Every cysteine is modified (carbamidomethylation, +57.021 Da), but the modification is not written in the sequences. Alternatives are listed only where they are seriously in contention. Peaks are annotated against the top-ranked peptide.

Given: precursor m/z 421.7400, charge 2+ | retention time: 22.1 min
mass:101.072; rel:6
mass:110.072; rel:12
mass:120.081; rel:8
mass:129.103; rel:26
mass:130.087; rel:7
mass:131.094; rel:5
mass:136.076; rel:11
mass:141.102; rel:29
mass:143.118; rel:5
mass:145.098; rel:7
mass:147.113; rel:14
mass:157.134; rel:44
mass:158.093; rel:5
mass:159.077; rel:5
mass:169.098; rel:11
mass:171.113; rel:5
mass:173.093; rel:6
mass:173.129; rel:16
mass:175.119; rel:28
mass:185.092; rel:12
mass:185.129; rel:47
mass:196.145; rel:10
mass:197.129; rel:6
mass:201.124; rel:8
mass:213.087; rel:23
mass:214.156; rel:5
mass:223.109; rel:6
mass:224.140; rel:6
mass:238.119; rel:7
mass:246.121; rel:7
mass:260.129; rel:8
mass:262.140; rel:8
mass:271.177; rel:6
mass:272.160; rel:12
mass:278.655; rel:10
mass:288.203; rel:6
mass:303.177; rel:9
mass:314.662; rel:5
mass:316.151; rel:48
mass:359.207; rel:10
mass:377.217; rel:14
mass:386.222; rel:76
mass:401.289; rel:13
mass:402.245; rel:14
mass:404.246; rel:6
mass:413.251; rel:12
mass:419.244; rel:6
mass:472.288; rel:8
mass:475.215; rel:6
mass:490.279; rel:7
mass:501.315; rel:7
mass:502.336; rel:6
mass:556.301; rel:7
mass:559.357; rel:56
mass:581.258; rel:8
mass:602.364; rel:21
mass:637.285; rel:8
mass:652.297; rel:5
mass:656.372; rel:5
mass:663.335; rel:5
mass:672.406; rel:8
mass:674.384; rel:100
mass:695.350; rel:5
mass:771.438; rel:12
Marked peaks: [(175.119, "y1 +R"), (288.203, "y2 +I"), (401.289, "y3 +L"), (502.336, "y4 +T"), (559.357, "y5 +G"), (674.384, "y6 +D"), (771.438, "y7 +P"), (386.222, "y7^2"), (169.098, "b2 +AP"), (158.093, "y1-NH3"), (271.177, "y2-NH3"), (656.372, "y6-H2O"), (377.217, "y7-H2O^2"), (141.102, "a2"), (272.160, "internal-GTL")]
Peptide call: APDGTLIR, probability 0.99
Formula: C36H63N11O12; Theoretical neutral mass: 841.4658 Da; Mass error: -0.4 ppm; Cleavages seen: 7 of 7; Protein match: DNA-directed RNA polymerase subunit beta' (rpoC, P9WGY7); Species: Mycobacterium tuberculosis; Neutral mass: 841.465 Da; Residues the ladder does not order: none

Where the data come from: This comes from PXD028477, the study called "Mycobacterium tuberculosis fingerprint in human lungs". Species listed for the study: Homo sapiens and Mycobacterium tuberculosis H37Rv. Sample conditions: material: exhaled breath condensate; extract: total protein, trypsin digest. Proteolytic enzyme: trypsin. Instrument = Q Exactive HF-X.